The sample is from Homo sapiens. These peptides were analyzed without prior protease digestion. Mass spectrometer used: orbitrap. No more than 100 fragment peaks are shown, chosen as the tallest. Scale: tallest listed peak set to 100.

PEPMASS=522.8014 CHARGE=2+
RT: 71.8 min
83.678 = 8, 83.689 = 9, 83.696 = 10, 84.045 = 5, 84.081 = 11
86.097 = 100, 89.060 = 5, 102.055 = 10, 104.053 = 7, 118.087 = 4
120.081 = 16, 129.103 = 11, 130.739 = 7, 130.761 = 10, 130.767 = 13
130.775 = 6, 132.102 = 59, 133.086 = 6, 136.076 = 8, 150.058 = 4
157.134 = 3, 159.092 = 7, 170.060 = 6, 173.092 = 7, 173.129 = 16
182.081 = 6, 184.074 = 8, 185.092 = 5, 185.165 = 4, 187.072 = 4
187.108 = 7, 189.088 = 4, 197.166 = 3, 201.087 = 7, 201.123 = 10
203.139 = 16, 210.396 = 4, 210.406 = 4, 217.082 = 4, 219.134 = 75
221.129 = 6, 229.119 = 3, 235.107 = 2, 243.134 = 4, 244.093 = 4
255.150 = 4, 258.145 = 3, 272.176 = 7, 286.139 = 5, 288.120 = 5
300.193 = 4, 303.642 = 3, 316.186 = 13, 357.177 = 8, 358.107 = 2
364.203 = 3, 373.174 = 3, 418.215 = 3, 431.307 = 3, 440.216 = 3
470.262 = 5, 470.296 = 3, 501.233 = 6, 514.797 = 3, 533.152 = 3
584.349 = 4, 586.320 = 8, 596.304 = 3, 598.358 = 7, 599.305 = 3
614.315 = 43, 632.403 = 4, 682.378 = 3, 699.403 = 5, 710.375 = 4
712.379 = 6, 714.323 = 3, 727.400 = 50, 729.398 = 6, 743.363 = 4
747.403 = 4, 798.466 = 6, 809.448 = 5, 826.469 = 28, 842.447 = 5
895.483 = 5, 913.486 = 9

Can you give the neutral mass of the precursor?
Applying (m/z − 1.00728) × 2 yields 1043.588 Da.

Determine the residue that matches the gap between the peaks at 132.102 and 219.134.
Observed difference: 87.032. Matching residue: serine (S). Residue mass: 87.032.

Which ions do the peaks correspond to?
132.102 (y(1)+) | 219.134 (y(2)+) | 258.145 (b(2)+) | 373.174 (b(3)+) | 501.233 (b(4)+) | 614.315 (b(5)+) | 727.400 (b(6)+) | 364.203 (b(6)++) | 826.469 (b(7)+) | 201.123 (y(2)-H2O+) | 300.193 (y(3)-H2O+) | 596.304 (b(5)-H2O+) | 710.375 (b(6)-NH3+) | 809.448 (b(7)-NH3+) | 895.483 (b(8)-H2O+) | 586.320 (a(5)+) | 699.403 (a(6)+) | 187.108 (internal-VS) | 244.093 (internal-DQ) | 357.177 (internal-DQI) | 470.262 (internal-DQIL) | 84.045 (immonium E-H2O) | 84.081 (immonium K-NH3) | 86.097 (immonium L/I) | 102.055 (immonium E)

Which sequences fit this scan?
{"KEDQILVSL": "99%"}